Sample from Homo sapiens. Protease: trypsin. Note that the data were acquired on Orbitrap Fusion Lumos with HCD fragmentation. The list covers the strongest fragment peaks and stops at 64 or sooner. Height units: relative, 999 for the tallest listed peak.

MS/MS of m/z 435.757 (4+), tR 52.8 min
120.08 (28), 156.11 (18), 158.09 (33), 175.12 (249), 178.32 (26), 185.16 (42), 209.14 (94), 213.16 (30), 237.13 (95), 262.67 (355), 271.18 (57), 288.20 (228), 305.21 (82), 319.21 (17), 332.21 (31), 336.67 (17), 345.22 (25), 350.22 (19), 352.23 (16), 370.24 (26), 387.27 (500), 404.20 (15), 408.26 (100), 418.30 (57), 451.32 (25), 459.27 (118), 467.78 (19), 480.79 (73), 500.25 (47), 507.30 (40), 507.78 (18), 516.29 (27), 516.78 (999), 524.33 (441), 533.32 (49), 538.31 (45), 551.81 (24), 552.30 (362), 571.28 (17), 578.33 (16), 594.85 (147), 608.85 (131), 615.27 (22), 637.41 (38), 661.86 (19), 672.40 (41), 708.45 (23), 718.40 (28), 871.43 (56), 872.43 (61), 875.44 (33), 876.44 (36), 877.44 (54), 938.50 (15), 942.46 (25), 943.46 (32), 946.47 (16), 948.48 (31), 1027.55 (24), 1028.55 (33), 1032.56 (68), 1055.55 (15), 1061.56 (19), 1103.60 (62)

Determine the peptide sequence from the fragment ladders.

The precursor is at m/z 435.757, its charge is 4+, and its neutral mass is 1738.999 Da.

The y-ion series, read from the C-terminus, with a start of 19.018 (water plus a proton):
y1 175.12: +156.10 = R
y2 288.20: +113.08 = L/I
y3 387.27: +99.07 = V
y4 524.33: +137.06 = H
y5 637.41: +113.08 = L/I
y6 708.45: +71.04 = A
y8 938.50: +230.05 = a mass that would fit D + D
From the final y ion to the whole peptide (MH+): 801.51 = residues not identified by this step

b ladder (N-terminus first), start = proton (1.007):
b1 418.30: +417.29 = L/I with the terminal +304.21
b2 533.32: +115.02 = D
b(n) 1032.56: +499.24 = residues not identified by this step
b(n) 1103.60: +71.04 = A

Given the precursor mass, the b ion at 533.32 and the y ion at 938.50 break bonds that are 269.19 apart: a gap consistent with L/I + R

Result: [TMTpro]-LD[269.19 Da][230.05 Da]ALHVLR, incomplete where a mass is shown. L stands for leucine or isoleucine, which have the same mass.

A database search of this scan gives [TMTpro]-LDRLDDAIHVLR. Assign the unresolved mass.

269.19 = RL (calculated 269.185)
230.05 = DD (calculated 230.054)
Peptide mass: 1739.001 Da (calculated).

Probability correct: 99%
Fragment annotation:
m/z 158.09: y1-NH3
m/z 175.12: y1
m/z 185.16: int. VL-CO
m/z 209.14: int. HV-CO
m/z 213.16: int. VL
m/z 237.13: int. HV
m/z 262.67: y4++
m/z 271.18: y2-NH3
m/z 288.20: y2
m/z 305.21: tag ion
m/z 319.21: y5++
m/z 345.22: b3++
m/z 350.22: int. IHV
m/z 370.24: y3-NH3
m/z 387.27: y3
m/z 418.30: b1
m/z 459.27: b5++
m/z 500.25: int. DRLD
m/z 507.30: y4-NH3
m/z 507.78: b6-H2O++
m/z 516.78: b6++
m/z 524.33: y4
m/z 533.32: b2
m/z 552.30: b7++
m/z 608.85: b8++
m/z 637.41: y5
m/z 661.86: y11++
m/z 672.40: b3-NH3
m/z 708.45: y6
m/z 938.50: y8
m/z 1032.56: b6
m/z 1103.60: b7